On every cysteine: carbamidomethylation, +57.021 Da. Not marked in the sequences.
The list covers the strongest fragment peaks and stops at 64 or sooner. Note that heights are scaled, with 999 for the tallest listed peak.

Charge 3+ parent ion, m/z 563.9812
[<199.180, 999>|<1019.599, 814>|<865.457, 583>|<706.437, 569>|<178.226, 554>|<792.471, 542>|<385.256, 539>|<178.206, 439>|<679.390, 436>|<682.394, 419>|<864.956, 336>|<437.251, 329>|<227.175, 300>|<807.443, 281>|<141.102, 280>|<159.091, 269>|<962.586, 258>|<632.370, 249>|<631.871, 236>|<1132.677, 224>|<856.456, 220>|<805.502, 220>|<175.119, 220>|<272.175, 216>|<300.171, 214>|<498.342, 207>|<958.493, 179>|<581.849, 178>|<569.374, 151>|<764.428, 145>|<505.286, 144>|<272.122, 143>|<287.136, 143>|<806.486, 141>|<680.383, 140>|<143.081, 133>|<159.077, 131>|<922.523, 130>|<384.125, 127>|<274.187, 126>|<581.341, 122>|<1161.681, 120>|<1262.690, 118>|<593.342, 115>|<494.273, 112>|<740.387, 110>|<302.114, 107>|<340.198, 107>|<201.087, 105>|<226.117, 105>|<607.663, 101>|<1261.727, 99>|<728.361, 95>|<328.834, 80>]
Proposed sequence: TGQAAELGGLLK(+114.04)YVR (99%)
Chemical formula: C74H124N22O23
Explained intensity: 27%
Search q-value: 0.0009
Protein: 26S proteasome non-ATPase regulatory subunit 11 (PSMD11, O00231)
Location: 60-74
Measured neutral mass: 1688.922 Da
Order not fixed by the main ion series: T1-G2, G9-L10
Peak identities:
1019.599,y8
792.471,y5
679.390,y4
437.251,y3
962.586,y7
1132.677,y9
175.119,y1
272.122,int. AAE
287.136,b3
159.077,b2
274.187,y2
340.198,y4^2
1261.727,y10
728.361,b8

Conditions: Taxon: Homo sapiens. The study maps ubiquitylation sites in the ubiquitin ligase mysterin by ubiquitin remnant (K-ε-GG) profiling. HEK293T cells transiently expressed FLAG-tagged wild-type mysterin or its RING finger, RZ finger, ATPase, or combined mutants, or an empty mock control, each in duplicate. Experimental condition: strain: HEK293T; material: cells; genotype: mysterin RING finger mutant (H4014N) overexpression; extract: K-ε-GG ubiquitin remnant peptide enrichment. Protease used: trypsin. The instrument in this experiment was Orbitrap Fusion Lumos; ions were fragmented by HCD.